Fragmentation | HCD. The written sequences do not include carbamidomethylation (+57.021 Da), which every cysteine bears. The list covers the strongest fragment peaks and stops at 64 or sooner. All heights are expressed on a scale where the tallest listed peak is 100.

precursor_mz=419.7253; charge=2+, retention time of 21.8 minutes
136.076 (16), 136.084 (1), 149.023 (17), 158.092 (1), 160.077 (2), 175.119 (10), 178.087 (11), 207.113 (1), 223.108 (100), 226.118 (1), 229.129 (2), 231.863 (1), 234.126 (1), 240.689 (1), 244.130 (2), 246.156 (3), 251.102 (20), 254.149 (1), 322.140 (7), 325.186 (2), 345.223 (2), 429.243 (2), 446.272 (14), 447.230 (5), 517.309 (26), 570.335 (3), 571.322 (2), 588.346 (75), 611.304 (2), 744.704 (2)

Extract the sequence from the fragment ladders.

In neutral form, the 2+ precursor at m/z 419.7253 has a mass of 837.436 Da.

y series (read from the C-terminus; start 19.018, water plus a proton):
y1 175.119: +156.101 = R
y2 246.156: +71.037 = A
y3 345.223: +99.067 = V
y4 446.272: +101.049 = T
y5 517.309: +71.037 = A
y6 588.346: +71.037 = A
From the final y ion to the full peptide (MH+): 250.10 = possibly S + Y

b series, N-terminal end first, starting from the mass of a proton (1.007):
b2 251.102: +250.095 = possibly S + Y
b3 322.140: +71.038 = A

Sequence with mass gaps: <gap 250.095>AATVAR.

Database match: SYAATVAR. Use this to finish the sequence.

250.095 = SY (calculated 250.095)
Whole peptide: calculated 837.434 Da, measured 837.436.

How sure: 0.99
Fragment annotation: 136.076: imm. Y, 158.092: y1-NH3, 175.119: y1, 223.108: a2, 226.118: int(AAT-H2O), 229.129: y2-NH3, 244.130: int(AAT), 246.156: y2, 251.102: b2, 322.140: b3, 345.223: y3, 429.243: y4-NH3, 446.272: y4, 517.309: y5, 570.335: y6-H2O, 571.322: y6-NH3, 588.346: y6